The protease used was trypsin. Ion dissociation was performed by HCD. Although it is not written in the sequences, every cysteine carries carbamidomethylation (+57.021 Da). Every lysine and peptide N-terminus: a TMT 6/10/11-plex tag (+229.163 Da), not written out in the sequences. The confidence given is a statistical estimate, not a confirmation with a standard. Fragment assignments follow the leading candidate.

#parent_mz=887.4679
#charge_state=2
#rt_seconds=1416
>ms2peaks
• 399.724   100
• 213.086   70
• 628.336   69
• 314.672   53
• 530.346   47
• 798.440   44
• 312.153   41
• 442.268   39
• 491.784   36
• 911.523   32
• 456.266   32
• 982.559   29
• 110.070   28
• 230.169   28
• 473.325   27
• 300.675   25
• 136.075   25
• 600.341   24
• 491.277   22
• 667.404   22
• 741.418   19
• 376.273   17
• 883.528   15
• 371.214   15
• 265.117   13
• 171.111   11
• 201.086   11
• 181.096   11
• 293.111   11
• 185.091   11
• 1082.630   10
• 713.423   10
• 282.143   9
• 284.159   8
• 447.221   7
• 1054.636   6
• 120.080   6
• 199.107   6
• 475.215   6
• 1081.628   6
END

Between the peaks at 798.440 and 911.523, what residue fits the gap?
The spacing comes out at 113.083. That corresponds to leucine or isoleucine (L/I), residue mass 113.084.

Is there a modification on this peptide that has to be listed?
No, nothing to report.

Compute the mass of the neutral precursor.
Neutral mass: 1772.921 Da; formula: (m/z − 1.00728) × 2.

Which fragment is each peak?
* 110.070 = imm(H)
* 120.080 = imm(F)
* 136.075 = imm(Y)
* 201.086 = y2-H2O
* 230.169 = cleaved tag
* 312.153 = int(VPD)
* 456.266 = b7^2
* 475.215 = int(PDVY)
* 491.277 = b3
* 491.784 = b8^2
* 600.341 = a4
* 628.336 = b4
* 713.423 = a5
* 741.418 = b5
* 798.440 = b6
* 883.528 = a7
* 911.523 = b7
* 982.559 = b8
* 1081.628 = b9

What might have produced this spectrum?
GFGHIGIAVPDVYEA, 0.99

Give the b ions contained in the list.
b3, b4, b5, b6, b7, b8 and b9.

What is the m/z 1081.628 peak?
Assignment for m/z 1081.628: b9, i.e. the first 9 residues (GFGHIGIAV), charge 1+.

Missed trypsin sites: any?
No missed cleavages.

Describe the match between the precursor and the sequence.
Calculation gives m/z 887.4723, hence an error of -4.9 ppm.